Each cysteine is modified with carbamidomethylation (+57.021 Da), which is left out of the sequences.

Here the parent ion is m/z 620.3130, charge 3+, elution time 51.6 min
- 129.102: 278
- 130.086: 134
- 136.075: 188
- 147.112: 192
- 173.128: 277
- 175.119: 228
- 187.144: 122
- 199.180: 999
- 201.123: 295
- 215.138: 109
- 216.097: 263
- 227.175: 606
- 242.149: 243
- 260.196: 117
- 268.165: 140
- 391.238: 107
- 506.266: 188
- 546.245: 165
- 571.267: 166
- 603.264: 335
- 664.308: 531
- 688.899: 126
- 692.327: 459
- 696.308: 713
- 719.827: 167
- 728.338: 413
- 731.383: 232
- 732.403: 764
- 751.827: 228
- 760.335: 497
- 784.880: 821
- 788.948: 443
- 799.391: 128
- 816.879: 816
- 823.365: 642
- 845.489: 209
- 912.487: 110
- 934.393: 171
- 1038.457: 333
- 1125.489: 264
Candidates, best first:
1) LIIQWNGPESNRM[+15.9949]ER (prob. 90%)
Monoisotopic mass: 1857.9156 Da; Error: +0.9 ppm; Matched intensity: 49%; Cleavages seen: 6 of 14; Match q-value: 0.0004
Peak annotations: 175.119 y1 | 199.180 a2 | 227.175 b2 | 546.245 y9 2+ | 571.267 y10-CH4SO 2+ | 603.264 y10 2+ | 664.308 y11-CH4SO 2+ | 696.308 y11 2+ | 728.338 y12-CH4SO 2+ | 751.827 y12-NH3 2+ | 760.335 y12 2+ | 784.880 y13-CH4SO 2+ | 816.879 y13 2+

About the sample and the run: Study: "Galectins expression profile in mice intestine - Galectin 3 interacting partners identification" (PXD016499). Source organism: Mus musculus. Cleaved with trypsin. Dissociation method: HCD.